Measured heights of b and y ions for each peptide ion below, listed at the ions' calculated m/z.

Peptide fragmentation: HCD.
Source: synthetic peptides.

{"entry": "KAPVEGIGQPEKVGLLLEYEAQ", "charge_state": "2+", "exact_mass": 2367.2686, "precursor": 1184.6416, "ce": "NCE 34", "mz": [147.076, 200.139, 218.114, 396.261, 510.219, 525.303, 582.325, 695.409, 752.430, 808.972, 880.489, 930.035, 1011.567, 1076.088, 1106.584, 1111.607, 1234.679, 1333.747], "intensity": [0.15, 0.09, 0.07, 0.08, 0.05, 0.23, 0.13, 0.43, 0.29, 0.08, 1.00, 0.18, 0.12, 0.12, 0.23, 0.08, 0.10, 0.10], "label": ["y1", "b2", "y2", "b4", "y4", "b5", "b6", "b7", "b8", "b16(2+)", "b9", "b18(2+)", "b19(2+)", "b20(2+)", "b11", "b21(2+)", "b12", "b13"]}

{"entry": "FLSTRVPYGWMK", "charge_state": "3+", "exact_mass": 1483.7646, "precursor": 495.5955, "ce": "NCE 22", "mz": [147.113, 261.160, 278.153, 303.174, 348.192, 352.708, 391.189, 401.235, 482.766, 518.773, 521.254, 569.297, 604.317, 605.341, 612.813, 669.355, 684.317, 704.409, 781.370, 880.439], "intensity": [0.01, 0.11, 0.01, 0.01, 0.01, 0.01, 0.01, 0.01, 0.01, 0.01, 0.01, 0.03, 0.01, 0.01, 1.00, 0.14, 0.01, 0.01, 0.02, 0.01], "label": ["y1", "b2", "y2", "b5(2+)", "b3", "b6(2+)", "y6(2+)", "b7(2+)", "b8(2+)", "y8(2+)", "y4", "y9(2+)", "b10(2+)", "b5", "y10(2+)", "y11(2+)", "y5", "b6", "y6", "y7"]}

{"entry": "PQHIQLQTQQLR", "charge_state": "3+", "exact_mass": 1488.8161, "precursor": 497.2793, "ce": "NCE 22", "mz": [175.119, 226.119, 272.664, 288.203, 302.664, 323.188, 359.206, 363.178, 387.217, 416.262, 423.235, 443.759, 473.759, 476.262, 507.788, 537.788, 544.320, 564.330, 601.817, 604.320, 632.860, 645.368, 658.359, 717.404, 773.426, 845.463, 886.510, 946.510], "intensity": [0.09, 0.05, 0.05, 0.08, 0.59, 0.17, 0.40, 0.15, 0.12, 0.25, 0.89, 0.18, 0.24, 0.21, 0.12, 0.06, 0.40, 0.05, 0.07, 0.39, 0.05, 1.00, 0.06, 0.22, 0.34, 0.08, 0.16, 0.03], "label": ["y1", "b2", "y4(2+)", "y2", "b5(2+)", "y5(2+)", "b6(2+)", "b3", "y6(2+)", "y3", "b7(2+)", "y7(2+)", "b8(2+)", "b4", "y8(2+)", "b9(2+)", "y4", "y9(2+)", "b10(2+)", "b5", "y10(2+)", "y5", "b11(2+)", "b6", "y6", "b7", "y7", "b8"]}